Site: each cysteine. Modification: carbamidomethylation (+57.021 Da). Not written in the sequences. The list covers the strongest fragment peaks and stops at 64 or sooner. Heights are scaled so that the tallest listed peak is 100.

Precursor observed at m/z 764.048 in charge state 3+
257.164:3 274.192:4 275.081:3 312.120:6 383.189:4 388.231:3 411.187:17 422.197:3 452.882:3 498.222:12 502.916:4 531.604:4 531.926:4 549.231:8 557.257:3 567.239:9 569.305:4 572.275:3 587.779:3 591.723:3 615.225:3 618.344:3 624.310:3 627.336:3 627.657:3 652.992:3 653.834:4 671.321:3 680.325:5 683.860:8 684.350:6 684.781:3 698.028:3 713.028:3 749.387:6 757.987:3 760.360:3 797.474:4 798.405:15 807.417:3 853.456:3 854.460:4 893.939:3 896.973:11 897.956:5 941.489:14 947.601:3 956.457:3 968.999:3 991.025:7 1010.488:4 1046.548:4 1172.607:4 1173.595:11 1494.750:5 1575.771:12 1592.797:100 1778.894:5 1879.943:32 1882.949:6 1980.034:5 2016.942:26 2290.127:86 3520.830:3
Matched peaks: 274.192 [y2+], 683.860 [y11++], 1592.797 [y13+], 853.456 [y14++], 896.973 [y15++], 1879.943 [y16+], 312.120 [b3+], 411.187 [b4+], 498.222 [b5+], 2016.942 [b18+], 257.164 [y2-NH3+], 1575.771 [y13-NH3+], 567.239 [b6-H2O+], 680.325 [b7-H2O+], 893.939 [b16-H2O++], 2290.127 [precursor+], 275.081 [int NC]
Candidate: [-17.0265]-QAEVSSIPEHLTNCVRPDVR - very likely
Cleavages seen: 7 of 19; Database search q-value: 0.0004; Protein match: Autotaxin (Enpp2, Q9R1E6); Species: Mus musculus; Observed mass: 2289.122 Da; Order not fixed by the main ion series: Q1-E3, P8-E9, H10-D18, V19-R20

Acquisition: Derived from Mus musculus. The sample: material: sperm from caudal epididymis; time: 8 weeks old; multiplexed genotypes: Tmem232 knockout and wild type. Proteolysis was carried out with trypsin. The measurements were made on timsTOF Pro. Multiply charged fragments may be listed at their singly charged m/z, since the data were charge-deconvoluted.